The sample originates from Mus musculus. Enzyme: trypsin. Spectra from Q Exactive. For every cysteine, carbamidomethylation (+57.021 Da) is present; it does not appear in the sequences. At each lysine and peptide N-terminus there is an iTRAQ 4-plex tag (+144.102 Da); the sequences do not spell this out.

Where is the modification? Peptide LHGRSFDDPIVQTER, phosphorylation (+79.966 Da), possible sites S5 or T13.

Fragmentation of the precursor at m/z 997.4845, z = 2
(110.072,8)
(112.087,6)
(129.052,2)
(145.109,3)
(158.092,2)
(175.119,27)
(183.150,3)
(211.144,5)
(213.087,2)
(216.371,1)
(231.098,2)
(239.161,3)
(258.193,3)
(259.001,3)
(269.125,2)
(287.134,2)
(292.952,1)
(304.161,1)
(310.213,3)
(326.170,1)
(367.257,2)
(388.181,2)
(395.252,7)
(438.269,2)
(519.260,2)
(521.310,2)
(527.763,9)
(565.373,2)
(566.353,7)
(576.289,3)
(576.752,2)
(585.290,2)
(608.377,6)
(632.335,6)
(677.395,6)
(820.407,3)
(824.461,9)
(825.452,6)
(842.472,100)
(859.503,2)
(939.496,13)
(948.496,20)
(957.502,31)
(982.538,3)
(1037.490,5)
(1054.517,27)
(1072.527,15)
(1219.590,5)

The modification is located at S5, i.e. LHGRS(+79.97)FDDPIVQTER. The fragment evidence, y5 at 632.335 and y10 at 1219.590, agrees with S5 but not with T13.

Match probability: 99%
Annotation: 110.072 = imm(H); 112.087 = imm(R-NH3); 145.109 = tag ion; 158.092 = y1-NH3; 175.119 = y1; 183.150 = int(PI-CO); 211.144 = int(PI); 213.087 = int(DP); 231.098 = int(TE); 258.193 = b1; 287.134 = y2-NH3; 304.161 = y2; 310.213 = int(PIV); 326.170 = int(DPI); 367.257 = a2; 388.181 = y3-NH3; 395.252 = b2; 438.269 = int(PIVQ); 527.763 = b8-H3PO4(2+); 576.289 = b9-H3PO4(2+); 576.752 = b8(2+); 608.377 = b4; 632.335 = y5; 677.395 = b5-H3PO4; 824.461 = b6-H3PO4; 825.452 = y7-NH3; 842.472 = y7; 939.496 = b7-H3PO4; 948.496 = prec-H3PO4(2+); 957.502 = y8; 1054.517 = b8-H3PO4; 1072.527 = y9; 1219.590 = y10